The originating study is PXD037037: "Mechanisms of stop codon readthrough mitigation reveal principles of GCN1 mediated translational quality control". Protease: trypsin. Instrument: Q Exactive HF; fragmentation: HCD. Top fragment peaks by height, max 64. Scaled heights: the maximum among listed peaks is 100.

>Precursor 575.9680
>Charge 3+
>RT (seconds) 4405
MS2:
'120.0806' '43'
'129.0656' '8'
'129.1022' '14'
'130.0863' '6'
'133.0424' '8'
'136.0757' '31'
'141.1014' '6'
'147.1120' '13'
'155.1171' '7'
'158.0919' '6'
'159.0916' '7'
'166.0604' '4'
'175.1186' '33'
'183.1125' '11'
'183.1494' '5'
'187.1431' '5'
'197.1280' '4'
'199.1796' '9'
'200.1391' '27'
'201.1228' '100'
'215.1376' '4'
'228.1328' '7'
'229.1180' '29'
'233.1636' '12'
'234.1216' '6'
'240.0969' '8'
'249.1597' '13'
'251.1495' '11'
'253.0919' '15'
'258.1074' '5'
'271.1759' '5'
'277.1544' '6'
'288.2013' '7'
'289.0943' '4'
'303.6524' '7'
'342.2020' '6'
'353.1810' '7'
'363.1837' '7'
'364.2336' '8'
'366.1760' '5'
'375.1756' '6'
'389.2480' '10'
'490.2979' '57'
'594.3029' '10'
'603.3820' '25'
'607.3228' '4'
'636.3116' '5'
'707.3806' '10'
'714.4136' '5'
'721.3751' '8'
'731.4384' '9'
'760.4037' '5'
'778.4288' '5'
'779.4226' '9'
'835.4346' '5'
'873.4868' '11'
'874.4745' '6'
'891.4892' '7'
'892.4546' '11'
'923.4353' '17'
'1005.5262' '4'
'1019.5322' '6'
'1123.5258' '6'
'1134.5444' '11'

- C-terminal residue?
  R, that is, arginine.

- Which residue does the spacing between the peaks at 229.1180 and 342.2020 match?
  Gap: 113.0840 | Match: leucine or isoleucine (L/I) | Residue mass: 113.0841

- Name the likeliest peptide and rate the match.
  DLLLHDQC(+57.02)QITTLR (confident)

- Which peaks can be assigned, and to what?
  133.0424 Imm-C(cam); 158.0919 y1-NH3+; 175.1186 y1+; 187.1431 int(IT-CO); 197.1280 int(IT-H2O); 201.1228 a2+; 215.1376 int(IT); 229.1180 b2+; 251.1495 int(LH); 253.0919 int(HD); 271.1759 y2-NH3+; 288.2013 y2+; 289.0943 int(QC(+57.02)); 342.2020 b3+; 364.2336 int(LLH); 366.1760 int(LHD); 389.2480 y3+; 490.2979 y4+; 603.3820 y5+; 636.3116 y10++; 707.3806 b6+; 714.4136 y6-NH3+; 731.4384 y6+; 835.4346 b7+; 1019.5322 y8+; 1123.5258 b9+; 1134.5444 y9+

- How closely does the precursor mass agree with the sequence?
  The m/z calculates to 575.9699, so the error is -3.3 ppm.